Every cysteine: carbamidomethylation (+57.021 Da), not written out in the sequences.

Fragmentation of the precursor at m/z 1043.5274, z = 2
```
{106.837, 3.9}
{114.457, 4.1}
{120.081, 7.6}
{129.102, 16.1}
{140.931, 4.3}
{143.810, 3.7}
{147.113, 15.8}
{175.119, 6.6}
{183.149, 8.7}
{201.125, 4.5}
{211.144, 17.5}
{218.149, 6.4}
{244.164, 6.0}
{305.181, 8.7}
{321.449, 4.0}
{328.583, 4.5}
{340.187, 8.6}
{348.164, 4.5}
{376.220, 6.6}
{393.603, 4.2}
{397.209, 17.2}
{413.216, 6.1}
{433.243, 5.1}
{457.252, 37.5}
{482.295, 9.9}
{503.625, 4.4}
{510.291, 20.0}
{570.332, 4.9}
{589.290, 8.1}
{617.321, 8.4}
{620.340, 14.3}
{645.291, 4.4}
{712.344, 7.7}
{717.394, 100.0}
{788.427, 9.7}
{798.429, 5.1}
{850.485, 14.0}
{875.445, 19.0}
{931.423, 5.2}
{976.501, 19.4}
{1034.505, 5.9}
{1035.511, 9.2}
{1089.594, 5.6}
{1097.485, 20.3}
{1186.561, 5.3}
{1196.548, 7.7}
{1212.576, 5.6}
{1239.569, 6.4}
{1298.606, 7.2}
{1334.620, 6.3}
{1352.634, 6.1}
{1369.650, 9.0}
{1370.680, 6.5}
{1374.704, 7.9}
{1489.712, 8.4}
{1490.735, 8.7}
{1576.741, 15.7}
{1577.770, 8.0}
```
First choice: PLEGLSN(+0.98)GNNITSAPPFASAK
P(correct): 0.98
Other candidates: nothing close
Mods: deamidation on N7; Formula: C91H144N24O32; Calculated mass: 2085.0378 Da; Explained intensity: 63%; Cleavages seen: 16 of 20; Taxon: Homo sapiens
Labelled peaks: imm F 120.081; y1-H2O 129.102; y1 147.113; a2 183.149; y2-NH3 201.125; b2 211.144; y2 218.149; y3 305.181; b3 340.187; y4 376.220; b4 397.209; internal APPF 413.216; a5 482.295; b5 510.291; y6 620.340; b7 712.344; y7 717.394; y8 788.427; y9 875.445; y10 976.501; precursor-H2O²⁺ 1034.505; y11 1089.594; b13 1298.606; b14-NH3 1352.634; b14 1369.650; y14 1374.704; y15 1489.712; y16 1576.741

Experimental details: The sample analysed here came from Homo sapiens. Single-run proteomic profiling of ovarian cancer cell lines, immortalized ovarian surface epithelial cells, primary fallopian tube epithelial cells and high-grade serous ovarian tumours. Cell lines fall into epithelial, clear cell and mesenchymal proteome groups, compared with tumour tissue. Experimental condition: material: cell line; strain: DOV13. The proteins were cleaved with trypsin. The technique used to fragment the peptides was HCD.